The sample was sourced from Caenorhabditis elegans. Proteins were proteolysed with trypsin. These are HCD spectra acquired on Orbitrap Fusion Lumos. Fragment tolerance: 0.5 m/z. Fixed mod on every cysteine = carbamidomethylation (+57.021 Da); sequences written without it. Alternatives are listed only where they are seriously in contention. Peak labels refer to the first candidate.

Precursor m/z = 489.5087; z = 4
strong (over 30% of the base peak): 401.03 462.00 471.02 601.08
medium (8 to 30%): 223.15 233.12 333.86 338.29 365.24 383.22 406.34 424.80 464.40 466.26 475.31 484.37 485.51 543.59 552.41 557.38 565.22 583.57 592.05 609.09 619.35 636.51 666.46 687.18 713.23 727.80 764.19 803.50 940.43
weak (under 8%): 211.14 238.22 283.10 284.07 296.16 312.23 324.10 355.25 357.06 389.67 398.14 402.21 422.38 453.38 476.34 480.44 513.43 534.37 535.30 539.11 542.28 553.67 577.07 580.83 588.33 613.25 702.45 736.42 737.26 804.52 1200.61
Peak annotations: y2 +YR (338.29), y3 +H (475.31), y3^2 (238.22), y4 +I (588.33), y5 +N (702.45), y6 +T (803.50), y7 +H (940.43), y7^2 (471.02), y8^2 +Y (552.41), y9 +P (1200.61), y9^2 (601.08), y9^3 (401.03), y10^2 +A (636.51), y10^3 (424.80), y11^2 +T (687.18), y12^2 +V (736.42), b3 +TPL (312.23), b4 +A (383.22), b5 +T (484.37), b6 +V (583.57), b11^2 (577.07), y8-H2O^2 (543.59), y9-H2O^2 (592.05), b4-H2O (365.24), b5-H2O (466.26), b7-H2O (666.46), y3 13C (476.34), y6 13C (804.52)
Match: TPLATVTAPYHTNIHYR
Certainty: very high
PTMs: none | Elemental formula: C89H135N25O25 | Monoisotopic mass: 1954.0061 Da | Explained intensity: 59% | Cleavages seen: 13 of 16 | Protein match: Uncharacterized protein (CELE_ZK1058.9, C9IY21)